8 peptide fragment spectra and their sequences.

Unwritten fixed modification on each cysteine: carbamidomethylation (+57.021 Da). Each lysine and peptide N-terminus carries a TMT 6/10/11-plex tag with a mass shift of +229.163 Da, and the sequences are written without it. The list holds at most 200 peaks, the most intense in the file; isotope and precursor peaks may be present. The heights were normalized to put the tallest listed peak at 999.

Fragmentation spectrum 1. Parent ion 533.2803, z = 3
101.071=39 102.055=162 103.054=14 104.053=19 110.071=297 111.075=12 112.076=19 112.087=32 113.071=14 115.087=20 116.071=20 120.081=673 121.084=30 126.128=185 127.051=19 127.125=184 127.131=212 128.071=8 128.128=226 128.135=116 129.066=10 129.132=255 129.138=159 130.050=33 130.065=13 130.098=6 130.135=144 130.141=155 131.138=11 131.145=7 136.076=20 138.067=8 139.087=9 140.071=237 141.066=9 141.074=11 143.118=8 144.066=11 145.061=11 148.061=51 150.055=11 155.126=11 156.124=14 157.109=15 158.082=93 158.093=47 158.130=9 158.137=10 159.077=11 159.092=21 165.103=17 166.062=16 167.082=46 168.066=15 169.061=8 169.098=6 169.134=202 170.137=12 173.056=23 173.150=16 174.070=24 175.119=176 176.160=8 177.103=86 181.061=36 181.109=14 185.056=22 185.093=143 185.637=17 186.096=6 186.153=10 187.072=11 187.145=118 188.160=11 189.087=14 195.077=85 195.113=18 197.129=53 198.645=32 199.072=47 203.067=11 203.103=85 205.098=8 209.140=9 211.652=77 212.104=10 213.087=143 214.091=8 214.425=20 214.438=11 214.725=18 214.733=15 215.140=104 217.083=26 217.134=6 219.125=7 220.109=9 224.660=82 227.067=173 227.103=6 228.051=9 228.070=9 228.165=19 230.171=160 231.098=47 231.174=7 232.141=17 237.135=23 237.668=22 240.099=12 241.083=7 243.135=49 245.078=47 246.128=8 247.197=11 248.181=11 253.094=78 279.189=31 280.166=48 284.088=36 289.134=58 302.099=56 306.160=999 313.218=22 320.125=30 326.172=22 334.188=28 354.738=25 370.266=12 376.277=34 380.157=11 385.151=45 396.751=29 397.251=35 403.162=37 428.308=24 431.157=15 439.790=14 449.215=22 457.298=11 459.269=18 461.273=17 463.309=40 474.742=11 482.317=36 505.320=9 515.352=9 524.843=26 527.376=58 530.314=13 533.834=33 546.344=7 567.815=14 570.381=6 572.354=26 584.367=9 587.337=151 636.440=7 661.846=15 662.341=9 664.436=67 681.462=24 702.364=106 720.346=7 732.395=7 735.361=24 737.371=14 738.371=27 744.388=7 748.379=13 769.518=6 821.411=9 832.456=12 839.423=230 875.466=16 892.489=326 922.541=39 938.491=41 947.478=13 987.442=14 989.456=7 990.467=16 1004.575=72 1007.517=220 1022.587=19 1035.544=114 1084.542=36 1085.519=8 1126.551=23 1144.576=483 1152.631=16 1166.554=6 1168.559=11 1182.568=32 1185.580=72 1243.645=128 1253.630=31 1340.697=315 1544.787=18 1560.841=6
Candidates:
1) VVVHQETEIADE | 0.90
Molecular formula: C66[13C]4H113N16[15N]O25
Mass error: -0.5 ppm
Identified fragments:
- 110.071: imm. H
- 129.132: reporter ion
- 128.128: reporter ion
- 127.131: reporter ion
- 126.128: reporter ion
- 127.125: reporter ion
- 102.055: imm. E
- 230.171: intact tag
- 129.138: reporter ion
- 130.141: reporter ion
- 130.135: reporter ion
- 128.135: reporter ion
- 1004.575: b7-H2O
- 664.436: b4
- 527.376: b3
- 148.061: y1
- 245.078: y2-H2O
- 101.071: imm. Q
- 130.050: y1-H2O
- 396.751: b5^2
- 428.308: b2
- 1022.587: b7
- 461.273: b6^2
- 111.075: imm. H iso1
- 131.138: reporter ion
- 231.174: intact tag iso1
- 131.145: reporter ion
- 636.440: a4

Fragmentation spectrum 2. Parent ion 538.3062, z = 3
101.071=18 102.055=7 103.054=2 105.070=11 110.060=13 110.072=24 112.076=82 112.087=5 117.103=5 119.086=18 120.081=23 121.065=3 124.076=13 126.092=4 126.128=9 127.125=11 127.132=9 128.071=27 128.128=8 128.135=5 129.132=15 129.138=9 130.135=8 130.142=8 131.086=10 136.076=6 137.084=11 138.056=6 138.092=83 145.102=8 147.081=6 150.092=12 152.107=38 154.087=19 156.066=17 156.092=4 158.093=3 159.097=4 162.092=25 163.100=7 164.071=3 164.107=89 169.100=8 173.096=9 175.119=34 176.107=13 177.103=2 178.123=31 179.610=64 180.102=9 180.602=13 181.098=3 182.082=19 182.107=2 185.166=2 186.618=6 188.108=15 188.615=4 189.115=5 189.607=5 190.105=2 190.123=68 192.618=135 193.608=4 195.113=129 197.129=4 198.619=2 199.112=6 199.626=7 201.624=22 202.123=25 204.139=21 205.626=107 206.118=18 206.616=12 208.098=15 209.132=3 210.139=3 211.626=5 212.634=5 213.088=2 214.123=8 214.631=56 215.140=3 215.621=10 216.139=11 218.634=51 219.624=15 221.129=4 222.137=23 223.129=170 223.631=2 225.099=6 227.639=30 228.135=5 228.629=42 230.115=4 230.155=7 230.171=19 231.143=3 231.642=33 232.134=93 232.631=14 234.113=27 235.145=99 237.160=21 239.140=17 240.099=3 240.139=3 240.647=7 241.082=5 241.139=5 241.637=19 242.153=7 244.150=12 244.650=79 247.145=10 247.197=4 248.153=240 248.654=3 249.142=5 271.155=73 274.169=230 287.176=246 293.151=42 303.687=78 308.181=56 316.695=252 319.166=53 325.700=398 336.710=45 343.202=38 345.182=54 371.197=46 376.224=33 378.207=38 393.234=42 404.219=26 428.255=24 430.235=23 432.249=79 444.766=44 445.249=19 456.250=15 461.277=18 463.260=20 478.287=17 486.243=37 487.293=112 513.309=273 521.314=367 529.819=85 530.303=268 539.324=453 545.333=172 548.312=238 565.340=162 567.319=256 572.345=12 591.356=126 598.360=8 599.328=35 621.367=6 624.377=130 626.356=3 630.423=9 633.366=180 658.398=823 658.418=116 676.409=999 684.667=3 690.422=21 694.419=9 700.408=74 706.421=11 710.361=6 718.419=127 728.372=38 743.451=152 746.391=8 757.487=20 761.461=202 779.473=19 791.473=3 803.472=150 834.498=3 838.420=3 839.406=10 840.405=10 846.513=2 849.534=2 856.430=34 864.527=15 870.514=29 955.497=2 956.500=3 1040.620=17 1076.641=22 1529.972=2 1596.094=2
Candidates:
1) MALLVQELSSHR | 0.90
Molecular formula: C67[13C]4H122N19[15N]O20S
Mass error: -0.1 ppm
Identified fragments:
- 545.333: b3
- 658.418: b4
- 432.249: b2
- 728.372: y6
- 486.243: y4
- 599.328: y5
- 175.119: y1
- 856.430: y7
- 110.072: imm. H
- 757.487: b5
- 230.171: intact tag
- 101.071: imm. Q
- 129.132: reporter ion
- 127.125: reporter ion
- 840.405: y7-NH3 iso1
- 839.406: y7-NH3
- 129.138: reporter ion
- 630.423: a4
- 127.132: reporter ion
- 126.128: reporter ion
- 130.135: reporter ion
- 128.128: reporter ion
- 130.142: reporter ion
- 102.055: imm. E
- 710.361: y6-H2O
- 112.087: imm. R-NH3
- 128.135: reporter ion
- 158.093: y1-NH3
- 838.420: y7-H2O
- 955.497: y8

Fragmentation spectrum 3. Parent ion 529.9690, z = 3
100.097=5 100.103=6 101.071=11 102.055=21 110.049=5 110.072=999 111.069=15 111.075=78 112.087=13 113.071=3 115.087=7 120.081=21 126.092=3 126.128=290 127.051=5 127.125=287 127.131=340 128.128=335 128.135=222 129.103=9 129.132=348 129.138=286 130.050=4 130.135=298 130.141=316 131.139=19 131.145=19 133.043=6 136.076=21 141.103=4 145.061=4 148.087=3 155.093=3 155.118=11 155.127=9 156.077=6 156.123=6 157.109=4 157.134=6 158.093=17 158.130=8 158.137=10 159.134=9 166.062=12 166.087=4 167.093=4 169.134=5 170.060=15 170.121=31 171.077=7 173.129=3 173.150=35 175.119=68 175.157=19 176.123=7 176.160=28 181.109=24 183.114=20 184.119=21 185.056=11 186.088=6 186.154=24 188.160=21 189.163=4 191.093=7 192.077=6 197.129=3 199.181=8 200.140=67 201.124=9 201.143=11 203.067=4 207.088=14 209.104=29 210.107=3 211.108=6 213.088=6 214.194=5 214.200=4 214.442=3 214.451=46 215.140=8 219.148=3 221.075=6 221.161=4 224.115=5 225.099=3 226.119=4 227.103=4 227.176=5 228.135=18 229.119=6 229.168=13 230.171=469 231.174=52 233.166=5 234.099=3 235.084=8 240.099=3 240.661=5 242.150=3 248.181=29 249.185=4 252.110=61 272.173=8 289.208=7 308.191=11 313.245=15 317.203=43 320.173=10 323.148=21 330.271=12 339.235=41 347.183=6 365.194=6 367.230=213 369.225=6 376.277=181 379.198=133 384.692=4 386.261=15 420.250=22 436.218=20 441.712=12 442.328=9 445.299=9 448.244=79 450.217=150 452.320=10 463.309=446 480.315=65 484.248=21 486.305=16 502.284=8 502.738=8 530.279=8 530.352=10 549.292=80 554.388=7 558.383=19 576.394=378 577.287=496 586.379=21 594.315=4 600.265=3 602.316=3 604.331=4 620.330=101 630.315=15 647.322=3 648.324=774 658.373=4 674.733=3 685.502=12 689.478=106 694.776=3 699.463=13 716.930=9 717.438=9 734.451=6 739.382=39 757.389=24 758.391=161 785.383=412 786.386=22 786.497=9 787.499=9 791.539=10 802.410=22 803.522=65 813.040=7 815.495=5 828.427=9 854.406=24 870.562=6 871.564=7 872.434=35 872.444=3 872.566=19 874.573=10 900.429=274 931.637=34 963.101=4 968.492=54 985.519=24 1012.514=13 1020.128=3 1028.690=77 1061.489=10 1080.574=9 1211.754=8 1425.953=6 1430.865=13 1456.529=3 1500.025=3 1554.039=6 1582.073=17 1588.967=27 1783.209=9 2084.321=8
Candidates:
1) SMEAHNILSK | 0.99
Molecular formula: C63[13C]8H120N16[15N]2O20S
Mass error: -0.3 ppm
Identified fragments:
- 110.072: imm. H
- 648.324: b4
- 577.287: b3
- 230.171: intact tag
- 463.309: y2
- 785.383: b5
- 576.394: y3
- 129.132: reporter ion
- 127.131: reporter ion
- 128.128: reporter ion
- 130.141: reporter ion
- 130.135: reporter ion
- 126.128: reporter ion
- 127.125: reporter ion
- 129.138: reporter ion
- 128.135: reporter ion
- 376.277: y1
- 450.217: b6^2
- 689.478: y4
- 620.330: a4
- 549.292: a3
- 448.244: b2
- 111.075: imm. H iso1
- 200.140: internal-NI-CO
- 803.522: y5
- 252.110: internal-HN
- 231.174: intact tag iso1
- 317.203: b1
- 209.104: internal-AH
- 757.389: a5
- 181.109: internal-AH-CO
- 420.250: a2
- 786.386: b5 iso1
- 323.148: internal-AHN
- 102.055: imm. E
- 183.114: internal-LS-H2O
- 131.145: reporter ion
- 131.139: reporter ion
- 558.383: y3-H2O
- 228.135: internal-NI
- 630.315: b4-H2O
- 1012.514: b7
- 201.143: internal-NI-CO iso1
- 445.299: y2-H2O
- 201.124: internal-LS
- 786.497: y5-NH3
- 199.181: internal-IL-CO
- 289.208: a1
- 365.194: internal-HNI
- 227.176: internal-IL
- 224.115: internal-HN-CO
- 210.107: internal-AH iso1
- 173.129: internal-LS-CO

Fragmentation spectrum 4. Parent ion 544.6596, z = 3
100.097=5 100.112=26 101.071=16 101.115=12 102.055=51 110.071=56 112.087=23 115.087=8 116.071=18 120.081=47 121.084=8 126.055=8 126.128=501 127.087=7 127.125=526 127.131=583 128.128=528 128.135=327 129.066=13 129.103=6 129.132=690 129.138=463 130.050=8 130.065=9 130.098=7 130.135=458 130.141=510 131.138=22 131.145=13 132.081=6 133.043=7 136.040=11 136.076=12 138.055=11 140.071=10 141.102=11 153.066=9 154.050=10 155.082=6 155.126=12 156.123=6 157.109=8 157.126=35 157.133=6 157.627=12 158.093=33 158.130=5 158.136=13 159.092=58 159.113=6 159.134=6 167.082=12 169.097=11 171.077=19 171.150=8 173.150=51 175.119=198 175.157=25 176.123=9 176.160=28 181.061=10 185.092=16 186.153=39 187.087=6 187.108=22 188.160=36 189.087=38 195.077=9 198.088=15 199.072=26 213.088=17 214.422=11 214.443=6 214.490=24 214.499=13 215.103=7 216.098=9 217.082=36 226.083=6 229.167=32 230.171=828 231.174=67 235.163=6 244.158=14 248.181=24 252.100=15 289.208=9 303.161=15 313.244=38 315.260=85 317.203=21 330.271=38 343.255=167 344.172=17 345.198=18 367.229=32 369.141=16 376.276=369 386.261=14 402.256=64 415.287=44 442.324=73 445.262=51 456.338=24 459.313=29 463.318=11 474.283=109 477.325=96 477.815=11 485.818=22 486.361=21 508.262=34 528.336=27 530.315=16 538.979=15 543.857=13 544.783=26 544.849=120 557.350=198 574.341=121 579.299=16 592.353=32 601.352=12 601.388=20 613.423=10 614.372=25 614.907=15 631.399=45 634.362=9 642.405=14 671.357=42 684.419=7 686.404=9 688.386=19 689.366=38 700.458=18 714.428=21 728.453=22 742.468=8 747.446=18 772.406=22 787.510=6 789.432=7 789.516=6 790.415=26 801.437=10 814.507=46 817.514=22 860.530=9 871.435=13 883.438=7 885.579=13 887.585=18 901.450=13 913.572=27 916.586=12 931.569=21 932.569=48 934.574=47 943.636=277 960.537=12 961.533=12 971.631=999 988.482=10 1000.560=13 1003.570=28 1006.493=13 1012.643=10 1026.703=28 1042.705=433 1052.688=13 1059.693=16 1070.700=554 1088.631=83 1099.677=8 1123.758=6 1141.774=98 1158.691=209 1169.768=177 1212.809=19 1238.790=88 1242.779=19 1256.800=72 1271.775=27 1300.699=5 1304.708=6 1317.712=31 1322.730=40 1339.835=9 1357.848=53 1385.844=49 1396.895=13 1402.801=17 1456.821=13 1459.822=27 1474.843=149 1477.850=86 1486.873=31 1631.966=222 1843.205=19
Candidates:
1) SQIQKDLWR | 0.90
Molecular formula: C68[13C]8H124N18[15N]2O19
Mass error: +0.6 ppm
Identified fragments:
- 230.171: intact tag
- 129.132: reporter ion
- 127.131: reporter ion
- 128.128: reporter ion
- 127.125: reporter ion
- 130.141: reporter ion
- 126.128: reporter ion
- 129.138: reporter ion
- 130.135: reporter ion
- 128.135: reporter ion
- 1631.966: parent
- 1158.691: b6
- 175.119: y1
- 474.283: y3
- 231.174: intact tag iso1
- 159.092: imm. W
- 445.262: b2
- 158.093: y1-NH3
- 1271.775: b7
- 112.087: imm. R-NH3
- 131.138: reporter ion
- 317.203: b1
- 344.172: y2-NH3
- 101.071: imm. Q
- 538.979: parent-NH3^3
- 131.145: reporter ion
- 686.404: b4
- 289.208: a1
- 176.123: y1 iso1
- 157.109: y1-H2O

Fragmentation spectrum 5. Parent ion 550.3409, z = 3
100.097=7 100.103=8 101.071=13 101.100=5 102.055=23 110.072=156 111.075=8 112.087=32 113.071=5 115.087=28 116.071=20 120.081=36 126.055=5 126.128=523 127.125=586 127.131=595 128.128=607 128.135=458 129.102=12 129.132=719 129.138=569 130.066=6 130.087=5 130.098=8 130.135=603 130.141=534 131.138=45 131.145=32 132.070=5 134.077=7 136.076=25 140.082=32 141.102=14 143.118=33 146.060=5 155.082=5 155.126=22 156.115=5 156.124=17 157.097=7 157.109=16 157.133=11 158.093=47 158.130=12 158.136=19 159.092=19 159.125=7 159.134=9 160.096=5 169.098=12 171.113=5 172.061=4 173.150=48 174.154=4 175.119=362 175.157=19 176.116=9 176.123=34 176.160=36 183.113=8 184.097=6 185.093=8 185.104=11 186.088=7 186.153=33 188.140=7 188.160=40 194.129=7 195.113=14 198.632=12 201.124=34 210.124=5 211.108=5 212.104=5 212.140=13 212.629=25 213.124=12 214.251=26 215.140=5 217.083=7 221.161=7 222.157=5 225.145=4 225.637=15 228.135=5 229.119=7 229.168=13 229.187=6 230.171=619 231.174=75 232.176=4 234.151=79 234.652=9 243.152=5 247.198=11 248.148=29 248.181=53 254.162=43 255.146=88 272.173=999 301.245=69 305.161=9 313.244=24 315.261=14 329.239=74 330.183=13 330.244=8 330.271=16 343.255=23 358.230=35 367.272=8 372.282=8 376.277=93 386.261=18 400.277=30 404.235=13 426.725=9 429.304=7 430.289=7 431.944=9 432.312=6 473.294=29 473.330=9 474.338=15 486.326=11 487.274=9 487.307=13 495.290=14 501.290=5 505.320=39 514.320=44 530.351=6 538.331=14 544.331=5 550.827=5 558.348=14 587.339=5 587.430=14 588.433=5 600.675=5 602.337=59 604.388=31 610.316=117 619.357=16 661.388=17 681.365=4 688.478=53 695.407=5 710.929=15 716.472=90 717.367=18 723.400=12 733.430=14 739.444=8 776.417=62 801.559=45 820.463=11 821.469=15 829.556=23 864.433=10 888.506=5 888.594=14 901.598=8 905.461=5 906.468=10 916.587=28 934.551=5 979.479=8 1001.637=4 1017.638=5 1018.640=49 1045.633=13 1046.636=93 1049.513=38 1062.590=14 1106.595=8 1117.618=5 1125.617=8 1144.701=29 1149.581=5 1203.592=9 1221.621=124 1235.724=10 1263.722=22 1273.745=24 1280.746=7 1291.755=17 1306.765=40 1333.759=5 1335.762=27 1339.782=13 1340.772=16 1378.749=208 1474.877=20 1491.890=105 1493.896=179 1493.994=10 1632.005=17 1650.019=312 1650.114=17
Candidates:
1) KELSEVEK | 0.90
Molecular formula: C65[13C]12H132N13[15N]3O22
Mass error: -0.4 ppm
Identified fragments:
- 129.132: reporter ion
- 230.171: intact tag
- 128.128: reporter ion
- 130.135: reporter ion
- 127.131: reporter ion
- 127.125: reporter ion
- 129.138: reporter ion
- 130.141: reporter ion
- 126.128: reporter ion
- 128.135: reporter ion
- 376.277: y1
- 716.472: b2
- 231.174: intact tag iso1
- 688.478: a2
- 131.138: reporter ion
- 801.559: a3
- 505.320: y2
- 131.145: reporter ion
- 604.388: y3
- 1144.701: b6
- 916.587: b4
- 1273.745: b7
- 829.556: b3
- 102.055: imm. E
- 1062.590: y7
- 888.594: a4
- 587.430: b1
- 733.430: y4
- 487.307: y2-H2O
- 1045.633: b5
- 820.463: y5
- 588.433: b1 iso1
- 1017.638: a5
- 232.176: intact tag iso2

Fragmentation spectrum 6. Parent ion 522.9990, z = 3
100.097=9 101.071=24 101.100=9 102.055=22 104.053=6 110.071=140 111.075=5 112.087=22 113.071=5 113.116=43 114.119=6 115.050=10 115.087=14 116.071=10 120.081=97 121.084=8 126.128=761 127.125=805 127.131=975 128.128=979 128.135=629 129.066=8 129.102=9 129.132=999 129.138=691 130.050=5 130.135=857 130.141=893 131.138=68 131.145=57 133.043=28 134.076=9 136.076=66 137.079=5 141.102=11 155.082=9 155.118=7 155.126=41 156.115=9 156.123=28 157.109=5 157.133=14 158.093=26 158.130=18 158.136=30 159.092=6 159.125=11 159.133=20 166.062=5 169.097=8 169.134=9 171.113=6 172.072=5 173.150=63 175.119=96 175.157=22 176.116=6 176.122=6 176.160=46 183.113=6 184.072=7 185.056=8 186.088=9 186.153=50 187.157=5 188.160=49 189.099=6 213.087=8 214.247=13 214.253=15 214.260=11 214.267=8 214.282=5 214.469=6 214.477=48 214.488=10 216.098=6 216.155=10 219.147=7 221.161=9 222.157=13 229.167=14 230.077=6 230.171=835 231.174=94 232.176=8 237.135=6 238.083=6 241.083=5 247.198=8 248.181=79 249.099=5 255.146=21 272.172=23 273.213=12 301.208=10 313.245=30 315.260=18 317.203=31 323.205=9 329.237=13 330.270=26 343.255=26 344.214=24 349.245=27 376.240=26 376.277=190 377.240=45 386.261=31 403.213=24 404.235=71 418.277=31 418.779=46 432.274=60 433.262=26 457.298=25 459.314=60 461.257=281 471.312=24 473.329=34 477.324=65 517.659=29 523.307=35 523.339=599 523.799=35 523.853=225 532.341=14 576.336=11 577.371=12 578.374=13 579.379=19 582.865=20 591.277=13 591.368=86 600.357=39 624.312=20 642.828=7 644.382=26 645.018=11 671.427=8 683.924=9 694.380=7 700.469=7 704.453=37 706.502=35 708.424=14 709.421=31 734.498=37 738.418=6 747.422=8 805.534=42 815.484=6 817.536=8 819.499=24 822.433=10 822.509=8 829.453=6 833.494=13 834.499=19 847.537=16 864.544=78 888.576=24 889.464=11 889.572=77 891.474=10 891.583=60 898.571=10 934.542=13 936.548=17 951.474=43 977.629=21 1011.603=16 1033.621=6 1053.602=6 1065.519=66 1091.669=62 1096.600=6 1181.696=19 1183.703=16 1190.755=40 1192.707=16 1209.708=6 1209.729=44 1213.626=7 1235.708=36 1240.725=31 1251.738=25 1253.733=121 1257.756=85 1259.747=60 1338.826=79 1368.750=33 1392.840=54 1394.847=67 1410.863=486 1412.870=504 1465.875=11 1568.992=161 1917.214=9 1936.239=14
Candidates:
1) FKELNTK | 0.90
Molecular formula: C64[13C]12H126N13[15N]3O18
Mass error: +0.1 ppm
Identified fragments:
- 129.132: reporter ion
- 128.128: reporter ion
- 127.131: reporter ion
- 130.141: reporter ion
- 130.135: reporter ion
- 230.171: intact tag
- 127.125: reporter ion
- 126.128: reporter ion
- 129.138: reporter ion
- 128.135: reporter ion
- 376.277: y1
- 120.081: imm. F
- 231.174: intact tag iso1
- 591.368: y3
- 131.138: reporter ion
- 477.324: y2
- 459.314: y2-H2O
- 432.274: b3^2
- 131.145: reporter ion
- 377.240: b1
- 1190.755: y6
- 704.453: y4
- 734.498: b2
- 706.502: a2
- 349.245: a1
- 344.214: y4-NH3^2
- 102.055: imm. E
- 833.494: y5
- 121.084: imm. F iso1
- 232.176: intact tag iso2
- 815.484: y5-H2O

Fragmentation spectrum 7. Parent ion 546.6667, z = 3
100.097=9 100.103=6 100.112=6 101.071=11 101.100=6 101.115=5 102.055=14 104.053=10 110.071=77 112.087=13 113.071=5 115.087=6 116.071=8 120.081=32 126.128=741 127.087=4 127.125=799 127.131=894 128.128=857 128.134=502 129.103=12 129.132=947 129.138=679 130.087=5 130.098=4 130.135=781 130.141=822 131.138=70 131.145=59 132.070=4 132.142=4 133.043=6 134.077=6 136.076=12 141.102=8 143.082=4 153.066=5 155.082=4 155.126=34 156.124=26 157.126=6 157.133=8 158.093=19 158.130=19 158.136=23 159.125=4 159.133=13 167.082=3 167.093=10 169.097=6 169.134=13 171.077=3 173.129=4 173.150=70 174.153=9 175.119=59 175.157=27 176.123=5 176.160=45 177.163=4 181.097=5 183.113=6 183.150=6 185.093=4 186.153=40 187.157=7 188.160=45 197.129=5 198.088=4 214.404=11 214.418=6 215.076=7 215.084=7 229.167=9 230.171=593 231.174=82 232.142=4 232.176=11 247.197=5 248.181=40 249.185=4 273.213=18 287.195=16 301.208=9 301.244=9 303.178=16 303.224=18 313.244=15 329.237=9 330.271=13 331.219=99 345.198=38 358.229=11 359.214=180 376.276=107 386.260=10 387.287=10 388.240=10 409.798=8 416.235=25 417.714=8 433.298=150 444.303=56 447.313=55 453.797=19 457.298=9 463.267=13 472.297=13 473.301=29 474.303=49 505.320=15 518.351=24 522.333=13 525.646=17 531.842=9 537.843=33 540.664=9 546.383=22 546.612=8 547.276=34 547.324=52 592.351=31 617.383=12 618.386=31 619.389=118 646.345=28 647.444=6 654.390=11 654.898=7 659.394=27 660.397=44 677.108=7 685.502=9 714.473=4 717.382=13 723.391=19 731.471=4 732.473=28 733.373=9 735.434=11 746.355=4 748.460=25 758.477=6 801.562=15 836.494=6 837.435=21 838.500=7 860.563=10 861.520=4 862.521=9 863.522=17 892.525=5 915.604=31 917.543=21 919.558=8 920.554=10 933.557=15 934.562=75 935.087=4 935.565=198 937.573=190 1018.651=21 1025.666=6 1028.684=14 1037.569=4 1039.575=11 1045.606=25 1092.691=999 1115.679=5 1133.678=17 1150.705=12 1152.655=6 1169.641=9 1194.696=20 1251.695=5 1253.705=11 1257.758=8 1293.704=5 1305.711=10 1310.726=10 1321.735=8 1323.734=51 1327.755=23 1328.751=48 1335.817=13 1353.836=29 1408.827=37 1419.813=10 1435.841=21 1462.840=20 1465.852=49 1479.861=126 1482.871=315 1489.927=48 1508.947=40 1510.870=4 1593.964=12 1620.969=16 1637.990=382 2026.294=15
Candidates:
1) TIKNMSKE | 0.90
Molecular formula: C63[13C]12H131N14[15N]3O20S
Mass error: -0.5 ppm
Identified fragments:
- 129.132: reporter ion
- 127.131: reporter ion
- 128.128: reporter ion
- 130.141: reporter ion
- 127.125: reporter ion
- 130.135: reporter ion
- 126.128: reporter ion
- 129.138: reporter ion
- 230.171: intact tag
- 128.134: reporter ion
- 1637.990: parent
- 331.219: b1
- 231.174: intact tag iso1
- 131.138: reporter ion
- 131.145: reporter ion
- 444.303: b2
- 592.351: y3
- 915.604: b4
- 837.435: y5
- 1194.696: y6
- 723.391: y4
- 303.224: a1
- 1133.678: b6
- 801.562: b3
- 505.320: y2
- 102.055: imm. E
- 232.176: intact tag iso2
- 654.390: y7^2
- 104.053: imm. M
- 540.664: parent-H2O^3
- 132.142: reporter ion iso1

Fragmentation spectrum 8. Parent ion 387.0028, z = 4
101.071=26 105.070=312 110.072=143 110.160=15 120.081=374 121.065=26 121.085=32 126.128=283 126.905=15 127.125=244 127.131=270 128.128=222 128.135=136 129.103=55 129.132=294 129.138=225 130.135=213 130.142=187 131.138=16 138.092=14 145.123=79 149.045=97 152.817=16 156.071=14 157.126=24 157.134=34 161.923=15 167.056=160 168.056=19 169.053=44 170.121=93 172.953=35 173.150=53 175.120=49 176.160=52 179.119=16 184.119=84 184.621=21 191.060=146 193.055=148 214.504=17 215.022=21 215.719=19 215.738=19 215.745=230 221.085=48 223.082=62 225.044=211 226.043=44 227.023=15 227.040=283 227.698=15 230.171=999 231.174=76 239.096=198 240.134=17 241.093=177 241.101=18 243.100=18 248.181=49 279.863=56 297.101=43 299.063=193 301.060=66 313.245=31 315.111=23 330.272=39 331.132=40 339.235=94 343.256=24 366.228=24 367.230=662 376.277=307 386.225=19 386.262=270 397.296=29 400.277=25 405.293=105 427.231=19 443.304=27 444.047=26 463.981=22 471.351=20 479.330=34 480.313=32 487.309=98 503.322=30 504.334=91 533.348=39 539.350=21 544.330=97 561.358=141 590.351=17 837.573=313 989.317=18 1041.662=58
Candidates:
1) HIKFGQK | 0.99
Molecular formula: C64[13C]12H124N15[15N]3O15
Mass error: +0.9 ppm
Identified fragments:
- 230.171: intact tag
- 367.230: b1
- 120.081: imm. F
- 837.573: b3
- 376.277: y1
- 129.132: reporter ion
- 126.128: reporter ion
- 127.131: reporter ion
- 127.125: reporter ion
- 129.138: reporter ion
- 128.128: reporter ion
- 130.135: reporter ion
- 130.142: reporter ion
- 110.072: imm. H
- 561.358: y3
- 128.135: reporter ion
- 487.309: y2-NH3
- 544.330: y3-NH3
- 339.235: a1
- 504.334: y2
- 184.119: b1^2
- 231.174: intact tag iso1
- 1041.662: b5
- 279.863: b3^3
- 533.348: y5^2
- 121.085: imm. F iso1
- 480.313: b2
- 101.071: imm. Q
- 184.621: b1^2 iso1
- 131.138: reporter ion

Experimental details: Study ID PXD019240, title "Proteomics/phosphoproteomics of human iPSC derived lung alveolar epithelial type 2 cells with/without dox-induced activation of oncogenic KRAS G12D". Sample source (organism): Homo sapiens. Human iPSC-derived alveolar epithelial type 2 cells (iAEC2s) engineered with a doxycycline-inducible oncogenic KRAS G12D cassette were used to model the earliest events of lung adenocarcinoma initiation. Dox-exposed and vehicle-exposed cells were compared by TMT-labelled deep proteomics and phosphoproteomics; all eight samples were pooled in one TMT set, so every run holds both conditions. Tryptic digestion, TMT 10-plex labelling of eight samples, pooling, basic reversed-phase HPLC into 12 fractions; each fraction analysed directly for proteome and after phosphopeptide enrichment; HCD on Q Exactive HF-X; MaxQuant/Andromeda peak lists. Protein digestion was performed with trypsin. Data acquired on Q Exactive HF-X. Processing: isotope clusters collapsed and converted to charge 1; other peaks left as measured.